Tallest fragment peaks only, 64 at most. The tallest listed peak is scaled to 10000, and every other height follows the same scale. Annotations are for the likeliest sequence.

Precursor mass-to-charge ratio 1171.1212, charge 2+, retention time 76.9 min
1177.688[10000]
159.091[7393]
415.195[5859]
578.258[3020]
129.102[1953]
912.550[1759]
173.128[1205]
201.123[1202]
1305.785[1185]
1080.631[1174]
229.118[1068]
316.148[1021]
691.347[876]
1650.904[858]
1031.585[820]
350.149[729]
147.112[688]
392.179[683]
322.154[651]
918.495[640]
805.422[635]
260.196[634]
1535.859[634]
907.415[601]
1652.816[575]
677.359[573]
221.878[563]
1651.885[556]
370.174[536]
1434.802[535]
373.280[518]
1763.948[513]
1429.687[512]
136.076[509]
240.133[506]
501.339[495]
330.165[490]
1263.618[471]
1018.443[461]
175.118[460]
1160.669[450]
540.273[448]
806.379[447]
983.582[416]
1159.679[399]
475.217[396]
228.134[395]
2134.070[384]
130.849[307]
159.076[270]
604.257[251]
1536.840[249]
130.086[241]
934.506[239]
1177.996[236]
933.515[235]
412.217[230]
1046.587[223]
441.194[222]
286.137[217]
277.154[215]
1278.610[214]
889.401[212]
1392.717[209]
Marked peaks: y1 +K (147.112), y2 +I (260.196), y3 +L (373.280), y4 +Q (501.339), y8 (912.550), y9 +A (983.582), y10 +P (1080.631), y11 +P (1177.688), y12 +K (1305.785), y14 +TE (1535.859), y15 +D (1650.904), b2 +DL (229.118), b3 +W (415.195), b4 +Y (578.258), b5 +L (691.347), b6 +D (806.379), b7 +T (907.415), b12 (1429.687), y1-H2O (129.102), y1-NH3 (130.086), y11-H2O (1159.679), y11-NH3 (1160.669), b7-H2O (889.401), b8-H2O (1018.443), a2 (201.123), QV internal (228.134), YL internal (277.154), WY-CO internal (322.154), LDT internal (330.165), WY internal (350.149), YLD internal (392.179), PSQV internal (412.217), PSQVQ internal (540.273), imm Y (136.076), imm W (159.091)
Putative IDs:
* DLWYLDTEKPPAPSQVQLIK - almost certain
Modified residues: none
Molecular formula: C109H169N25O32
Calculated monoisotopic mass: 2340.2365 Da
Error: -3.7 ppm
Intensity explained: 78%
Bonds covered: 15 of 19
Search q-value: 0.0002
Precursor neutral mass: 2340.228 Da
Order not shown by the fragments: D1-L2, P13-V16

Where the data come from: The sample material stems from Mus musculus. Sample details: material: male germ cells; fraction: fraction 3. Protein digestion was performed with trypsin. Fragmentation: HCD; instrument: Q Exactive HF.